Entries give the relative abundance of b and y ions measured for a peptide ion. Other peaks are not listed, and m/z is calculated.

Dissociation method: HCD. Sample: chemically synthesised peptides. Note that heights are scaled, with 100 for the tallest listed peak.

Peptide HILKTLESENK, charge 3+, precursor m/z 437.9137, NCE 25
147.113:23 <y1>
246.668:4 <b4 2+>
251.150:81 <b2>
261.156:62 <y2>
297.192:25 <b5 2+>
353.734:23 <b6 2+>
360.182:12 <y6 2+>
364.234:29 <b3>
390.198:4 <y3>
410.706:7 <y7 2+>
418.255:13 <b7 2+>
461.771:6 <b8 2+>
474.753:16 <y8 2+>
477.230:64 <y4>
492.329:41 <b4>
526.293:38 <b9 2+>
531.295:55 <y9 2+>
583.314:22 <b10 2+>
587.838:49 <y10 2+>
593.377:9 <b5>
606.273:100 <y5>
706.461:3 <b6>
719.357:46 <y6>
820.405:32 <y7>
835.504:4 <b7>
948.500:6 <y8>
1051.578:3 <b9>
1061.584:1 <y9>

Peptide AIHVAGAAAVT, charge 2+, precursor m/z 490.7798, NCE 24
120.066:20 <y1>
219.134:14 <y2>
322.187:3 <b3>
346.198:9 <b8 2+>
381.716:36 <b9 2+>
421.256:3 <b4>
431.251:8 <b10 2+>
492.293:3 <b5>
549.314:1 <b6>
620.352:6 <b7>
691.389:27 <b8>
762.426:100 <b9>
861.494:14 <b10>

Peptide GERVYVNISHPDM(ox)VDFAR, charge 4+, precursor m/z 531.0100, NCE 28
175.119:7 <y1>
187.071:1 <b2>
246.156:9 <y2>
254.629:1 <y4 2+>
303.156:17 <b5 2+>
343.172:5 <b3>
352.690:9 <b6 2+>
393.224:50 <y3>
409.711:6 <b7 2+>
435.195:2 <y7 2+>
442.241:16 <b4>
456.562:2 <b12 3+>
466.253:3 <b8 2+>
483.721:14 <y8 2+>
505.573:3 <b13 3+>
506.245:5 <y13 3+>
508.251:54 <y4>
552.251:15 <y9 2+>
578.299:6 <b10 2+>
595.767:56 <y10 2+>
605.304:88 <b5>
607.320:23 <y5>
645.656:3 <y16 3+>
652.309:41 <y11 2+>
684.339:18 <b12 2+>
704.373:31 <b6>
709.330:100 <y12 2+>
754.355:4 <y6>
757.856:40 <b13 2+>
758.864:20 <y13 2+>
807.391:5 <b14 2+>
818.416:31 <b7>
864.904:4 <b15 2+>
869.382:2 <y7>
966.435:44 <y8>
1018.532:2 <b9>
1103.494:2 <y9>
1155.591:2 <b10>
1190.526:3 <y10>

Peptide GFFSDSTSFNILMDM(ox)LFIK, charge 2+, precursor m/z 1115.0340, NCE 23
147.113:28 <y1>
205.097:9 <b2>
260.197:36 <y2>
352.166:24 <b3>
407.265:58 <y3>
439.198:14 <b4>
520.349:22 <y4>
554.225:21 <b5>
641.257:17 <b6>
667.385:9 <y5>
742.304:24 <b7>
782.412:24 <y6>
829.336:14 <b8>
838.425:2 <y14 2+>
895.939:2 <y15 2+>
913.452:55 <y7>
939.455:13 <y16 2+>
976.405:16 <b9>
1012.989:27 <y17 2+>
1026.536:100 <y8>
1090.448:8 <b10>
1139.620:24 <y9>
1203.532:28 <b11>
1253.663:63 <y10>
1316.616:4 <b12>
1400.732:33 <y11>
1447.656:3 <b13>
1487.764:38 <y12>
1588.811:17 <y13>
1675.843:8 <y14>

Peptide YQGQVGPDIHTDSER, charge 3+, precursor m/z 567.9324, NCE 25
175.119:2 <y1>
292.129:30 <b2>
349.151:3 <b3>
372.667:2 <y6 2+>
391.194:2 <y3>
429.209:11 <y7 2+>
477.209:5 <b4>
506.221:2 <y4>
535.249:9 <y9 2+>
563.760:47 <y10 2+>
576.278:4 <b5>
607.268:6 <y5>
613.294:30 <y11 2+>
677.323:3 <y12 2+>
705.834:100 <y13 2+>
744.327:6 <y6>
769.863:4 <y14 2+>
845.379:3 <b8>
857.411:2 <y7>
1069.491:3 <y9>
1126.512:4 <y10>

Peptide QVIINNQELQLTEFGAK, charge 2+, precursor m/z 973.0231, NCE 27
147.113:6 <y1>
218.150:5 <y2>
228.134:75 <b2>
275.171:24 <y3>
341.218:78 <b3>
422.240:35 <y4>
454.302:16 <b4>
551.282:21 <y5>
568.345:6 <b5>
652.330:40 <y6>
682.388:5 <b6>
689.354:2 <y12 2+>
746.376:8 <y13 2+>
765.414:37 <y7>
802.918:6 <y14 2+>
810.447:2 <b7>
859.460:12 <y15 2+>
893.473:38 <y8>
939.489:5 <b8>
1006.557:43 <y9>
1052.573:6 <b9>
1135.599:46 <y10>
1180.632:3 <b10>
1263.658:40 <y11>
1293.716:3 <b11>
1377.701:47 <y12>
1491.744:100 <y13>
1604.828:59 <y14>
1717.912:25 <y15>

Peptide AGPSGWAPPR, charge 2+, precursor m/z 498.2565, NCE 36
129.066:4 <b2>
175.119:18 <y1>
226.119:3 <b3>
272.172:10 <y2>
313.151:1 <b4>
369.224:78 <y3>
370.172:4 <b5>
434.227:14 <y8 2+>
440.262:84 <y4>
462.738:1 <y9 2+>
556.251:5 <b6>
626.341:46 <y5>
683.362:96 <y6>
770.394:100 <y7>
867.447:10 <y8>
924.469:3 <y9>

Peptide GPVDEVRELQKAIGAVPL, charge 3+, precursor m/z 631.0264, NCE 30
155.081:5 <b2>
229.155:100 <y2>
254.150:2 <b3>
369.177:2 <b4>
626.338:2 <b11 2+>
661.857:5 <b12 2+>
718.399:3 <b13 2+>
746.910:1 <b14 2+>
753.389:2 <b7>
782.428:6 <b15 2+>
831.962:8 <b16 2+>
882.432:1 <b8>
995.516:5 <b9>
1123.574:9 <b10>
1251.669:1 <b11>

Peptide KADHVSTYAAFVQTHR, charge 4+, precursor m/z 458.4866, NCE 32
156.593:3 <y2 2+>
175.119:48 <y1>
200.139:1 <b2>
207.116:10 <y3 2+>
226.616:6 <b4 2+>
271.146:5 <y4 2+>
276.150:5 <b5 2+>
312.178:29 <y2>
315.166:2 <b3>
319.666:5 <b6 2+>
320.680:11 <y5 2+>
370.190:4 <b7 2+>
394.214:12 <y6 2+>
413.226:63 <y3>
429.733:11 <y7 2+>
451.722:15 <b8 2+>
452.225:53 <b4>
465.251:12 <y8 2+>
487.241:51 <b9 2+>
506.260:4 <y13 3+>
522.759:39 <b10 2+>
541.284:100 <y4>
546.783:7 <y9 2+>
551.294:7 <b5>
596.293:6 <b11 2+>
597.307:4 <y10 2+>
638.326:5 <b6>
640.353:35 <y5>
640.823:4 <y11 2+>
739.373:5 <b7>
787.421:14 <y6>
858.458:12 <y7>
902.437:3 <b8>
929.495:8 <y8>
973.474:6 <b9>
1044.511:14 <b10>
1092.558:2 <y9>
1191.579:2 <b11>

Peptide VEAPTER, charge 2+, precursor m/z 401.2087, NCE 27
175.119:9 <y1>
229.118:62 <b2>
251.635:23 <y4 2+>
287.153:5 <y5 2+>
300.155:8 <b3>
405.209:6 <y3>
502.262:56 <y4>
573.299:100 <y5>
702.342:39 <y6>

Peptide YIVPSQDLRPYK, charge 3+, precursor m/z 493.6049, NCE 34
147.113:5 <y1>
277.155:38 <b2>
310.176:2 <y2>
338.711:6 <y5 2+>
376.223:1 <b3>
407.229:10 <y3>
460.253:4 <y7 2+>
503.769:17 <y8 2+>
552.296:100 <y9 2+>
563.330:6 <y4>
601.830:18 <y10 2+>
676.414:27 <y5>
791.441:16 <y6>
919.500:16 <y7>
1006.532:43 <y8>
1103.584:10 <y9>